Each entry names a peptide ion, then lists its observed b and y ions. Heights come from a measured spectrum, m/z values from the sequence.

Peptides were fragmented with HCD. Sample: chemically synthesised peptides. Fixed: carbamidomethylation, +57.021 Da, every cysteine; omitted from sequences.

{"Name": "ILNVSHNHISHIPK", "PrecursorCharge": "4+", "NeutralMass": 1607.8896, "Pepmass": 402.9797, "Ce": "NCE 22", "x": [147.113,227.175,244.166,247.658,341.218,347.716,357.250,390.544,418.223,423.567,458.243,461.581,473.267,499.276,541.796,581.341,585.312,626.831,634.847,683.373,691.868,694.425,945.526], "ab": [2,11,19,1,2,3,2,4,2,8,5,74,4,100,5,8,46,8,22,3,16,3,1], "ion": ["y_1","b_2","y_2","y_4^2+","b_3","y_6^2+","y_3","y_10^3+","b_11^3+","y_11^3+","b_8^2+","y_12^3+","y_8^2+","y_13^3+","y_9^2+","y_5","y_10^2+","b_11^2+","y_11^2+","b_12^2+","y_12^2+","y_6","y_8"]}

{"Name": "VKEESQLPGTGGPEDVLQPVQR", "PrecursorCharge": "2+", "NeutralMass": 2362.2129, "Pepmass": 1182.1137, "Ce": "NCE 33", "x": [175.119,228.171,303.178,357.213,486.256,499.299,573.288,627.357,701.346,740.441,775.402,814.430,831.944,839.510,911.483,954.537,1069.552,1180.632,1237.654,1294.675,1395.723,1452.744,1524.718,1549.797,1662.881,1864.929,1877.972], "ab": [5,5,4,6,4,42,2,10,9,7,8,35,2,20,2,5,3,7,7,15,5,8,1,100,8,1,2], "ion": ["y_1","b_2","y_2","b_3","b_4","y_4","b_5","y_5","b_6","y_6","y_15^2+","b_7","y_16^2+","y_7","b_8","y_8","b_10","y_10","y_11","y_12","y_13","y_14","b_15","y_15","y_16","b_18","y_18"]}

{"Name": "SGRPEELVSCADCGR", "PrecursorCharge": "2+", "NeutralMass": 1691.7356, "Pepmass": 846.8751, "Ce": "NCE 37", "x": [175.119,232.140,301.162,392.171,527.257,656.300,769.384,825.298,868.452,924.366,955.484,1037.450,1166.493,1295.536,1301.579,1392.588], "ab": [22,11,42,100,12,16,9,24,18,21,9,14,16,13,65,47], "ion": ["y_1","y_2","b_3","y_3","b_5","b_6","b_7","y_7","b_8","y_8","b_9","y_9","y_10","y_11","b_12","y_12"]}

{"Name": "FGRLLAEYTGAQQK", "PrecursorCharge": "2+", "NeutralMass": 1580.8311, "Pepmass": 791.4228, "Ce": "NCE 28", "x": [147.113,275.171,361.198,474.267,526.282,531.289,587.366,632.336,654.341,658.404,718.370,787.446,950.509,995.479,1051.557,1108.563,1108.579,1179.616,1307.674,1435.733], "ab": [36,47,28,19,19,36,17,23,15,20,22,56,27,23,38,34,34,62,100,30], "ion": ["y_1","y_2","b_3","y_4","b_9^2+","y_5","b_5","y_6","b_12^2+","b_6","b_13^2+","b_7","b_8","y_9","b_9","y_10","b_10","b_11","b_12","b_13"]}

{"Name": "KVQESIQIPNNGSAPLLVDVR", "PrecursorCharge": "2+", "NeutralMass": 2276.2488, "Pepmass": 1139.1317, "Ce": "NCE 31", "x": [175.119,274.187,389.214,685.388,811.504,813.446,926.531,1026.594,1140.637,1351.733,1464.817,1592.875,1792.992], "ab": [6,32,8,12,12,17,31,6,5,100,12,11,5], "ion": ["y_1","y_2","y_3","b_6","y_7","b_7","b_8","y_10","y_11","y_13","y_14","y_15","y_17"]}

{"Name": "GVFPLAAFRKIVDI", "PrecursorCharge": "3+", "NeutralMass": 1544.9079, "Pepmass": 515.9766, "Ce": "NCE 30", "x": [132.102,157.097,247.129,304.166,346.197,481.295,516.814,573.356,621.882,695.416,890.546,961.583,1032.620,1145.704], "ab": [6,12,5,5,3,3,9,21,100,58,4,7,13,6], "ion": ["y_1","b_2","y_2","b_3","y_3","y_8^2+","y_9^2+","y_10^2+","y_11^2+","y_12^2+","y_7","y_8","y_9","y_10"]}

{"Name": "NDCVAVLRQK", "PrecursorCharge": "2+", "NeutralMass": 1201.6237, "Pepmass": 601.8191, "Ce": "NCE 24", "x": [147.113,230.077,275.171,357.735,390.108,407.269,431.272,464.737,487.284,489.176,528.766,544.357,544.798,560.213,643.425,659.282,714.462,772.366,813.531,928.467,973.561,1056.526,1088.588], "ab": [7,18,8,1,47,1,22,2,100,17,3,40,29,19,34,9,85,2,24,7,13,5,1], "ion": ["y_1","b_2","y_2","y_6^2+","b_3","y_7^2+","y_3","b_8^2+","y_8^2+","b_4","b_9^2+","y_4","y_9^2+","b_5","y_5","b_6","y_6","b_7","y_7","b_8","y_8","b_9","y_9"]}

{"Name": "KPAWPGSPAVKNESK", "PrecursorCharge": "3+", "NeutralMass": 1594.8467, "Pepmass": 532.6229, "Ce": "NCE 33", "x": [147.113,226.155,234.145,239.119,290.666,297.192,303.166,319.176,352.701,362.692,363.187,388.219,411.219,436.745,446.737,477.230,480.261,483.271,508.772,557.299,580.324,605.325,617.341,637.346,650.338,681.862,685.857,704.394,724.378,725.378,734.383,775.431,872.484,892.468,959.516,991.536,1016.537,1113.590,1119.631,1299.669], "ab": [19,15,49,1,3,7,5,3,9,8,5,4,6,76,3,28,11,36,6,100,1,40,4,25,30,9,6,35,45,20,32,25,35,14,5,11,9,38,1,1], "ion": ["y_1","b_2","y_2","y_4^2+","b_5^2+","b_3","y_5^2+","b_6^2+","y_6^2+","b_7^2+","y_3","y_7^2+","b_8^2+","y_8^2+","b_9^2+","y_4","y_9^2+","b_4","y_10^2+","y_11^2+","b_5","y_5","b_12^2+","b_6","y_12^2+","b_13^2+","y_13^2+","y_6","b_7","b_14^2+","y_14^2+","y_7","y_8","b_9","y_9","b_10","y_10","y_11","b_11","y_12"]}